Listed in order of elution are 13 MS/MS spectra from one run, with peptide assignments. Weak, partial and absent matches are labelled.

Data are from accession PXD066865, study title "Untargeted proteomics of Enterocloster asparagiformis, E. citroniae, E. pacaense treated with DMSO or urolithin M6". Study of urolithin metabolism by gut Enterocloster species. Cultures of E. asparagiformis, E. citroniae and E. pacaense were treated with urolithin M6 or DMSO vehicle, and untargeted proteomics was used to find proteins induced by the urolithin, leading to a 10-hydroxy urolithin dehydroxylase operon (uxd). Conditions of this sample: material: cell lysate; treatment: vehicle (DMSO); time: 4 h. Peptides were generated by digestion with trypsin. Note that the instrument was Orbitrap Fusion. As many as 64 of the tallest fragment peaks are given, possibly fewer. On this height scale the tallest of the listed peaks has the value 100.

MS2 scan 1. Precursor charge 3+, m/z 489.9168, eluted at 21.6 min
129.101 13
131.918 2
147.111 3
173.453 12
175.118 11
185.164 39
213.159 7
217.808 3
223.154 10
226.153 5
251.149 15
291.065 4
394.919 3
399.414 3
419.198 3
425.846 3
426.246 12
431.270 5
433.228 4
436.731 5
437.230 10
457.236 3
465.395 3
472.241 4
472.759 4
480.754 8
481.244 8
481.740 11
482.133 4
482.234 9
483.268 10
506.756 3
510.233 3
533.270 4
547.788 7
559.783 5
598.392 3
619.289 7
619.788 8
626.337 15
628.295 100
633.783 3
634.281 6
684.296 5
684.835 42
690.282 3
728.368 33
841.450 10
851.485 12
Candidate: VIC[+58.0055]ENPKHK[+58.0055]QR (30%)
Peak labels: 628.295 (y9++) | 684.835 (y10++) | 185.164 (a2) | 626.337 (y4) | 426.246 (y6++) | 851.485 (y6) | 175.118 (y1) | 483.268 (y7++) | 619.788 (y9-NH3++) | 547.788 (y8++) | 619.289 (y9-H2O++) | 213.159 (b2) | 226.153 (internal-PK) | 291.065 (internal-C[+58.0055]E) | 419.198 (y9+++)

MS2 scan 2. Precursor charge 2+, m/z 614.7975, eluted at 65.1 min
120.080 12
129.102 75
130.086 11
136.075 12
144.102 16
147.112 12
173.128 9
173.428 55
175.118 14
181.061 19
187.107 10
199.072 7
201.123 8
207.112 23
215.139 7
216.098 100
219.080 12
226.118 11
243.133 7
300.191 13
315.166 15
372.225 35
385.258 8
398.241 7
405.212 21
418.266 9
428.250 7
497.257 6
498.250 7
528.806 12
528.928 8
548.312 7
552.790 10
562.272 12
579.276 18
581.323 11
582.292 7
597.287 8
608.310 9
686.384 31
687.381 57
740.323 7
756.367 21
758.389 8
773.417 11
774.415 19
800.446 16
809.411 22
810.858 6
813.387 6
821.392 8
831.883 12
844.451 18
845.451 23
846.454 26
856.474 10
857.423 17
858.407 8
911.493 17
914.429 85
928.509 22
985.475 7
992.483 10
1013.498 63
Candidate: SQVGT(fo)M(ox)YGTLK (75%) or SQVGTM(ox)YGT(fo)LK (10%)
Too few site-determining ions to place the modification firmly.
Peak labels, taking the likeliest candidate: 216.098 (b2) | 914.429 (y8) | 129.102 (y1-H2O) | 1013.498 (y9) | 315.166 (b3) | 562.272 (y10-H2O++) | 147.112 (y1) | 136.075 (imm(Y)) | 581.323 (y5) | 130.086 (y1-NH3) | 418.266 (y4) | 498.250 (y9-H2O++) | 199.072 (b2-NH3)

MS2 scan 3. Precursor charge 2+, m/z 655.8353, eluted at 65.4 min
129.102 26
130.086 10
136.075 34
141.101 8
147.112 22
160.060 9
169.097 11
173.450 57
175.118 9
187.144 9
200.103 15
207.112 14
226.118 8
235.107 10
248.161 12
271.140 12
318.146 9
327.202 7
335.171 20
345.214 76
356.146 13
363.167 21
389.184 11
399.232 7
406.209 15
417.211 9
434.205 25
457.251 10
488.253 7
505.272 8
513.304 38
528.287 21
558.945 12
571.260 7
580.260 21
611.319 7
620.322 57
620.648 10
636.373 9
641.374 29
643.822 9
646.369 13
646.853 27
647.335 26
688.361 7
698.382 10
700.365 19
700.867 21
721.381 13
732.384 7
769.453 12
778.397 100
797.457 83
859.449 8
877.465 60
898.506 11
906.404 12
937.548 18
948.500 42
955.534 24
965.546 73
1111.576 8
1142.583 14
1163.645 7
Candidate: AGAYAVGTGS(fo)SLTK (45%) or AGAYAVGTGSS(fo)LTK (45%)
Too few site-determining ions to place the modification firmly.
Peak labels, taking the likeliest candidate: 778.397 (y8) | 877.465 (y9) | 620.322 (y6) | 948.500 (y10) | 136.075 (imm(Y)) | 129.102 (y1-H2O) | 434.205 (b5) | 147.112 (y1) | 363.167 (b4) | 335.171 (a4) | 406.209 (a5) | 200.103 (b3) | 721.381 (y7) | 248.161 (y2) | 130.086 (y1-NH3) | 1111.576 (y11) | 859.449 (y9-H2O) | 611.319 (y13-H2O++)

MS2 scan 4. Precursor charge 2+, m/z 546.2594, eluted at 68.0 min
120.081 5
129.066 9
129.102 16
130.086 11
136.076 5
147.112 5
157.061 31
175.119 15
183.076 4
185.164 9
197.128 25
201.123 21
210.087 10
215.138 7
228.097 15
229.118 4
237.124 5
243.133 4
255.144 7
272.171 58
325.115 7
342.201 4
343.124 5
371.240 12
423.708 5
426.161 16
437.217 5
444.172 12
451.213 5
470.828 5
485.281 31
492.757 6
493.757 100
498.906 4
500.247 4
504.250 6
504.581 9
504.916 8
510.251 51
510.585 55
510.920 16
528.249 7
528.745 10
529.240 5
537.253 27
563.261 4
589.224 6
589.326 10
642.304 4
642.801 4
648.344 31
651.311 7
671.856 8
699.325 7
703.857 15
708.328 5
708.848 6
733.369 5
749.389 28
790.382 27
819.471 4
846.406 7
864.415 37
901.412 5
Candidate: (fo)-QADTYNVPR (90%)
Peak labels: 272.171 (y2) | 864.415 (y7) | 648.344 (y5) | 157.061 (b1) | 485.281 (y4) | 749.389 (y6) | 537.253 (precursor-H2O++) | 197.128 (internal-VP) | 426.161 (b4-H2O) | 228.097 (b2) | 175.119 (y1) | 371.240 (y3) | 444.172 (b4) | 210.087 (b2-H2O) | 129.066 (a1) | 846.406 (y7-H2O) | 255.144 (y2-NH3) | 325.115 (b3-H2O) | 589.224 (b5-H2O) | 423.708 (y7-H2O++) | 136.076 (imm(Y)) | 343.124 (b3)

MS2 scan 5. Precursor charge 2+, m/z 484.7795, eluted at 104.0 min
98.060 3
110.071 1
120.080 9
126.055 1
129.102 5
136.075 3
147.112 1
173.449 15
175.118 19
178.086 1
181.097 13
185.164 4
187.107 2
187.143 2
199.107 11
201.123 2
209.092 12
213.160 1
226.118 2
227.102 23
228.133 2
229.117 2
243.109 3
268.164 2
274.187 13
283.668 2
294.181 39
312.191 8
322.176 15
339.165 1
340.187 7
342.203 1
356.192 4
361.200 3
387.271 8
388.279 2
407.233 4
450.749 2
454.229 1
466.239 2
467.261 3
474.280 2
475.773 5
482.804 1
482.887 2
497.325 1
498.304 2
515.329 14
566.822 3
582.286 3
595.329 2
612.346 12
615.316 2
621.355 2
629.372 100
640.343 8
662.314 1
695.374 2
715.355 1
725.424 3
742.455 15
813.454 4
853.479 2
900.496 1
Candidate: (fo)-PTINQLVR (65%) or PT(fo)INQLVR (20%)
Too few site-determining ions to place the modification firmly.
Peak labels, taking the likeliest candidate: 629.372 (y5) | 227.102 (b2) | 175.118 (y1) | 742.455 (y6) | 322.176 (b3-H2O) | 515.329 (y4) | 274.187 (y2) | 209.092 (b2-H2O) | 612.346 (y5-NH3) | 199.107 (a2) | 312.191 (a3) | 387.271 (y3) | 340.187 (b3) | 475.773 (precursor-H2O++) | 356.192 (internal-INQ) | 185.164 (internal-LV-CO) | 98.060 (a1) | 582.286 (b5) | 725.424 (y6-NH3) | 243.109 (internal-NQ) | 498.304 (y4-NH3) | 695.374 (b6) | 228.133 (internal-IN) | 213.160 (internal-LV) | 454.229 (b4) | 126.055 (b1)

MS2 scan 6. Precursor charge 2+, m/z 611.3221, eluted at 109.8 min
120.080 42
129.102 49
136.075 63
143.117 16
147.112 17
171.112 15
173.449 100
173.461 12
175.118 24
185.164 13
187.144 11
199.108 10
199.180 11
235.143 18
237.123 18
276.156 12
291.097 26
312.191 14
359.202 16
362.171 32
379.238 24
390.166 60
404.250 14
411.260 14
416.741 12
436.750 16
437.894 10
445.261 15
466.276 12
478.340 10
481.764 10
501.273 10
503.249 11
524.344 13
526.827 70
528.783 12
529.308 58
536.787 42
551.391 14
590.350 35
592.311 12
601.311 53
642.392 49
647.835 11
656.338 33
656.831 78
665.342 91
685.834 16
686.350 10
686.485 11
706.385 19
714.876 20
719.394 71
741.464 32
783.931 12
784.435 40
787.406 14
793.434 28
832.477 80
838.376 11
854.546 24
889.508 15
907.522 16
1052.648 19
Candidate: (fo)-FDVLESVKEK (80%)
Peak labels: 832.477 (y7) | 719.394 (y6) | 390.166 (b3) | 129.102 (y1-H2O) | 120.080 (imm(F)) | 590.350 (y5) | 362.171 (a3) | 291.097 (b2) | 147.112 (y1) | 404.250 (y3) | 276.156 (y2) | 466.276 (y8++) | 416.741 (y7++) | 503.249 (b4)

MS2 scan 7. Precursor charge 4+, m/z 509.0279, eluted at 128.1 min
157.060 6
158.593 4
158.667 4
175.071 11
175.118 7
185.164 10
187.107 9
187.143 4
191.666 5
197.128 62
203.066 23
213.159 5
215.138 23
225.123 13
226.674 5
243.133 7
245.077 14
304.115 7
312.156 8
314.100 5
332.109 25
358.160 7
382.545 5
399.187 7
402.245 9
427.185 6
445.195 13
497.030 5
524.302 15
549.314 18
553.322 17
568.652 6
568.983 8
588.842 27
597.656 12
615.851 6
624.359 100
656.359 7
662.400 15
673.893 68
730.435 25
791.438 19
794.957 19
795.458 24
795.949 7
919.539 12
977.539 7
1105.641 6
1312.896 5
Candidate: ELSDELVAAK(cm)KELFNLR (40%) or ELSDELVAAKK(cm)ELFNLR (35%)
Too few site-determining ions to place the modification firmly.
Peak labels, taking the likeliest candidate: 624.359 (y10++) | 673.893 (y11++) | 588.842 (y9++) | 730.435 (y12++) | 332.109 (internal-SDE) | 795.458 (y13++ iso1) | 215.138 (a2) | 203.066 (internal-SD) | 794.957 (y13++) | 791.438 (y6) | 549.314 (y4) | 553.322 (y8++) | 662.400 (y5) | 245.077 (internal-DE) | 225.123 (b2-H2O) | 445.195 (b4) | 597.656 (y15+++) | 919.539 (y7) | 175.071 (internal-SD-CO) | 185.164 (internal-LV-CO) | 402.245 (y3) | 312.156 (b3-H2O) | 568.983 (y14+++ iso1) | 243.133 (b2) | 175.118 (y1) | 358.160 (internal-DEL) | 1105.641 (y8) | 427.185 (b4-H2O) | 568.652 (y14+++) | 615.851 (y10-NH3++) | 213.159 (internal-LV) | 314.100 (internal-SDE-H2O)

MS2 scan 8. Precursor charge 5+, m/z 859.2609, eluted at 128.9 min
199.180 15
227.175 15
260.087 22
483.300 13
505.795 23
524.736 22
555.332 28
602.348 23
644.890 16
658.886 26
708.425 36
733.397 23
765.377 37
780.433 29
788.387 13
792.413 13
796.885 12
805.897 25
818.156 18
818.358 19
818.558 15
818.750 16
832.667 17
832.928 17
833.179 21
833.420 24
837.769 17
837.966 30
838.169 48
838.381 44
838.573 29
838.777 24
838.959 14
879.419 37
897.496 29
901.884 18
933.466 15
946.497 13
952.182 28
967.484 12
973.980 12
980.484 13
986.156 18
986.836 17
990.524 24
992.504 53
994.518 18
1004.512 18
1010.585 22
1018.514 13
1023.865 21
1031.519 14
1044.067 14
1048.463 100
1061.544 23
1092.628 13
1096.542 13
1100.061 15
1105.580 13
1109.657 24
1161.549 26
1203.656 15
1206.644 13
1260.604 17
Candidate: ILKEDLANLVIIGTPEDIGEHSKGLDVSGATIINPQTYEK selected as M+1 (90%)
Peak labels: 992.504 (y8) | 879.419 (y7) | 765.377 (y6) | 897.496 (b8) | 555.332 (b10++) | 1109.657 (b10) | 505.795 (b9++) | 1061.544 (y30+++) | 1010.585 (b9) | 986.156 (y28+++) | 199.180 (a2) | 227.175 (b2) | 933.466 (y26+++) | 1105.580 (y9) | 1092.628 (b10-NH3) | 1206.644 (y10)

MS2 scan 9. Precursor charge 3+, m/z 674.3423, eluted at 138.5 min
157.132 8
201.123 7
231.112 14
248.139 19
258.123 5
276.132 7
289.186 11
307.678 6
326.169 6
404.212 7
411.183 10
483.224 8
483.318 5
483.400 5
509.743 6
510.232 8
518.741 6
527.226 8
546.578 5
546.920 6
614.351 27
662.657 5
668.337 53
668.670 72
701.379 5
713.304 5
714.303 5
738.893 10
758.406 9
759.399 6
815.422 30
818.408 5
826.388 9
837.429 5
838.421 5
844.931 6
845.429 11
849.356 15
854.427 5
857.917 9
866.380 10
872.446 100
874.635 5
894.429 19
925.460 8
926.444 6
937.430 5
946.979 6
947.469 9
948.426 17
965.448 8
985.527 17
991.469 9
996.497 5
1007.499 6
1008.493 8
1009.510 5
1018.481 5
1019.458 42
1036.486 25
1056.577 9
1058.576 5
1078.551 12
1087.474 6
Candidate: QFGPDWIVAIGGGSPIDAAK, carrying a sodium ion in place of a proton (+21.982 Da) at an undetermined site (90%)
Peak labels: 872.446 (y10) | 668.670 (precursor-NH3+++) | 668.337 (precursor-H2O+++) | 1019.458 (b9-NH3) | 815.422 (y9) | 614.351 (y6) | 1036.486 (b9) | 248.139 (a2) | 985.527 (y11) | 948.426 (b8-NH3) | 849.356 (b7-NH3) | 289.186 (y3) | 845.429 (y17++ iso1) | 866.380 (b7) | 758.406 (y8) | 1056.577 (y12) | 1008.493 (a9) | 965.448 (b8) | 276.132 (b2) | 201.123 (y2-NH3) | 404.212 (y4) | 307.678 (y6++) | 844.931 (y17++) | 326.169 (internal-PID) | 946.979 (y19++) | 1018.481 (b9-H2O) | 854.427 (y10-H2O) | 701.379 (y7) | 258.123 (b2-H2O)

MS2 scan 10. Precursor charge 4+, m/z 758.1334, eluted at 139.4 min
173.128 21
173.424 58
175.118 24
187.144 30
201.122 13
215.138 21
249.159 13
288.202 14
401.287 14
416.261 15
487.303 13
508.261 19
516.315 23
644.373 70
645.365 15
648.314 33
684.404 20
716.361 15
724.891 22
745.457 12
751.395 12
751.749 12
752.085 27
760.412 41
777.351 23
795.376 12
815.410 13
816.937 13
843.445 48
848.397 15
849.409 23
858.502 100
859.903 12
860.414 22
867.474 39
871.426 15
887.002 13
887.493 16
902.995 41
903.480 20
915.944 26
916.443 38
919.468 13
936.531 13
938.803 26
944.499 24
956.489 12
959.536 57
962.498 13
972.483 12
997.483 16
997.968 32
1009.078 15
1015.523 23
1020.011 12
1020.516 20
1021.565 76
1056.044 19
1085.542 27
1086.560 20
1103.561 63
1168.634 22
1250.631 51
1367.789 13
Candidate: TLEAAKAEAEAILQNAREEAAAEC[+58.0055]AAIGR selected as M+1 (90%)
Peak labels: 867.474 (b9-H2O) | 916.443 (y17++ iso1) | 648.314 (y6) | 187.144 (a2) | 1085.542 (b11) | 938.803 (y27+++) | 915.944 (y17++) | 175.118 (y1) | 777.351 (y7) | 215.138 (b2) | 1020.516 (b19++ iso1) | 997.483 (b10-NH3) | 416.261 (y4) | 848.397 (y8) | 487.303 (y5) | 751.395 (b22+++) | 795.376 (y15++) | 972.483 (y18++) | 1020.011 (b19++)

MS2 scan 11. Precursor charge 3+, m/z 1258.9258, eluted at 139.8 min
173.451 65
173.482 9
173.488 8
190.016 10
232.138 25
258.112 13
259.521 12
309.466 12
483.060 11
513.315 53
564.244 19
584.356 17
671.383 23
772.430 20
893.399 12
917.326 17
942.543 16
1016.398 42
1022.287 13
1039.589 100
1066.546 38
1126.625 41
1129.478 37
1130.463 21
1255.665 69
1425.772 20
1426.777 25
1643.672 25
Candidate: AHEDSDDFVIGEAADAPGFFDAAGIESPGLTSAPAIGR selected as M+1 (90%)
Peak labels: 1039.589 (y11) | 1255.665 (y13) | 513.315 (y5) | 1016.398 (b9) | 1126.625 (y12) | 1129.478 (b10) | 232.138 (y2) | 1426.777 (y15 iso1) | 1643.672 (b16) | 671.383 (y7) | 1130.463 (b22-H2O++) | 772.430 (y8) | 1425.772 (y15) | 564.244 (internal-PGFFD) | 917.326 (b8) | 584.356 (y6) | 942.543 (y10)

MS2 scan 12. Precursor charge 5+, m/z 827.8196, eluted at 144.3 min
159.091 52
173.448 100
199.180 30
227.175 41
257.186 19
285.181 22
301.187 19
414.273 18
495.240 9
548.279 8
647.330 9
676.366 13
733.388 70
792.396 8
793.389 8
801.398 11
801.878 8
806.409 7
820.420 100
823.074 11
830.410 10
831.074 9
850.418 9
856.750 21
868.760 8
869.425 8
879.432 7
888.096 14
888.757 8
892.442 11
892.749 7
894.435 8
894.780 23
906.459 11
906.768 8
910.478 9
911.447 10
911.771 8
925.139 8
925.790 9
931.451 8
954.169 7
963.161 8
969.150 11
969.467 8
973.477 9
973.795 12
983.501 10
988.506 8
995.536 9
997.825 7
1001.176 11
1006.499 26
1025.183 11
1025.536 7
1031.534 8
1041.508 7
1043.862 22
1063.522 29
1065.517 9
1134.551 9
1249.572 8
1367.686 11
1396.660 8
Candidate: LLLPVDHVEGK(cm)EFSNETEHKVVDVIDAGWSGFDIGPK (15%) or LLLPVDHVEGKEFSNETEHK(cm)VVDVIDAGWSGFDIGPK (15%)
Too few site-determining ions to place the modification firmly.
Peak labels, taking the likeliest candidate: 820.420 (y8) | 733.388 (y7) | 159.091 (imm(W)) | 227.175 (b2) | 199.180 (a2) | 1063.522 (y10) | 1006.499 (y9) | 1043.862 (b28+++) | 301.187 (y3) | 414.273 (y4) | 676.366 (y6) | 1001.176 (b26+++) | 495.240 (y9-NH3++) | 1134.551 (y11) | 925.139 (b24+++) | 548.279 (internal-PVDHV)

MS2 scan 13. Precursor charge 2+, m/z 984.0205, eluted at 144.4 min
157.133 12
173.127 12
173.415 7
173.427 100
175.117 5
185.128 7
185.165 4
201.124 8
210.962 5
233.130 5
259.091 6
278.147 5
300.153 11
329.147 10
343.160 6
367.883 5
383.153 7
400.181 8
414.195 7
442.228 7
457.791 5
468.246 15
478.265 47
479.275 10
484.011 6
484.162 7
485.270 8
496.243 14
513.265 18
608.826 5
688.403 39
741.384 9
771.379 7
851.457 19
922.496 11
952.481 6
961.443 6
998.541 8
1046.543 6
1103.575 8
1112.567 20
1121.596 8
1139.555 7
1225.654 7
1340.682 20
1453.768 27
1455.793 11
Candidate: ALDNVIDLNFYPLPYAK selected as M+1 (99%)
Peak labels: 478.265 (y4) | 688.403 (y6) | 1453.768 (y12) | 1340.682 (y11) | 1112.567 (y9) | 851.457 (y7) | 513.265 (b5) | 496.243 (b5-NH3) | 157.133 (a2) | 300.153 (b3) | 329.147 (internal-DNV) | 741.384 (b7) | 201.124 (y2-NH3) | 485.270 (a5) | 998.541 (y8) | 185.128 (b2) | 442.228 (internal-LDNV) | 414.195 (b4) | 1225.654 (y10) | 343.160 (internal-LDN)